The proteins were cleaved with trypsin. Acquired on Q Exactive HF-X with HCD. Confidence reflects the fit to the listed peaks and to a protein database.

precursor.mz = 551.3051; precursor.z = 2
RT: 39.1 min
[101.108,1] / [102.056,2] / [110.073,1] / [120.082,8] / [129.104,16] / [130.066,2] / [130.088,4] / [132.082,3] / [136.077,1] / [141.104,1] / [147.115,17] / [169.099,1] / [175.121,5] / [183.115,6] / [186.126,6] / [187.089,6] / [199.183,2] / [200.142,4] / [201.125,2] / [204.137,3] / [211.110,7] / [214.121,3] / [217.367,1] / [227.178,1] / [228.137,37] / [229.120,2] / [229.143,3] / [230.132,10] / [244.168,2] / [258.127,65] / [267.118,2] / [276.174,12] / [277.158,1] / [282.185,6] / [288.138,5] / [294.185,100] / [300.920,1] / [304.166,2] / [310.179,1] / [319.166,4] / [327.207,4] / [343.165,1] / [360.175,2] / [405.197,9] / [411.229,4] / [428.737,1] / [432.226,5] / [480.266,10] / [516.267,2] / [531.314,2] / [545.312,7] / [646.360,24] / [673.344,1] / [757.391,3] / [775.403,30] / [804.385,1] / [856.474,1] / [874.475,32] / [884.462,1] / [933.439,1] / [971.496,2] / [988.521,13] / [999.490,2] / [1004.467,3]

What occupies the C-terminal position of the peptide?
Arginine (R)

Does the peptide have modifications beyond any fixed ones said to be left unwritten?
No, there is none to report.

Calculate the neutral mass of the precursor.
1100.596 Da; that is (m/z − 1.00728) times 2.

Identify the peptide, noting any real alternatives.
INVETLQER - 99%

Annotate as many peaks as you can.
- imm. E, 102.056
- y1, 175.121
- a2, 200.142
- b2-NH3, 211.110
- b2, 228.137
- y2, 304.166
- b3-NH3, 310.179
- b3, 327.207
- int. NVE, 343.165
- y7-H2O++, 428.737
- y3, 432.226
- y4, 545.312
- y5, 646.360
- y6-H2O, 757.391
- y6, 775.403
- y7, 874.475
- y8-NH3, 971.496
- y8, 988.521

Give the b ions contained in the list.
b2 and b3.

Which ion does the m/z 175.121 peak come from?
Identity of m/z 175.121: y1 - the last residue (R), charge 1+.